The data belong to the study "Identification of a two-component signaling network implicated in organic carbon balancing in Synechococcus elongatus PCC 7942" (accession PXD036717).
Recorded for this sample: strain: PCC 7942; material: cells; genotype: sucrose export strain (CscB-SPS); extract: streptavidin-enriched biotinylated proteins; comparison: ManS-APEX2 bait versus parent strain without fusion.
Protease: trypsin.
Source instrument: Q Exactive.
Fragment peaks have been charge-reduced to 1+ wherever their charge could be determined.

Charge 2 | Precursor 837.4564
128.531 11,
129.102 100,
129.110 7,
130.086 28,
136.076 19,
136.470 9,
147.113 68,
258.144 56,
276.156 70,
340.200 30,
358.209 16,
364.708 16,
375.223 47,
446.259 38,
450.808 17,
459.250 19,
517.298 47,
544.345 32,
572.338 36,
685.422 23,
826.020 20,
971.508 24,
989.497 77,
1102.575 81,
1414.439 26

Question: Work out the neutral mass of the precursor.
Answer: First m/z − 1.00728, then × 2: 1672.898 Da.

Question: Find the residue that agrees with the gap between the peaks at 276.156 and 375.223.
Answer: Subtraction gives 99.067, which matches the residue mass of valine (V) (99.068).

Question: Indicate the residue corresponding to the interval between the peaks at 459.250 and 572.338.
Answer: A difference of 113.088 is observed; it matches leucine or isoleucine (L/I), residue mass 113.084.

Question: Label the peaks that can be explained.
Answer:
y1-H2O 129.102
y1-NH3 130.086
y1 147.113
y2-H2O 258.144
y2 276.156
b4-H2O 340.200
b4 358.209
y3 375.223
y4 446.259
b5 459.250
y5 517.298
a6 544.345
b6 572.338
b7 685.422
b11 971.508
y11 989.497
y12 1102.575

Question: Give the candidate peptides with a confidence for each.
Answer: {"KGATTIIGGGDSVAAVEK": "99%"}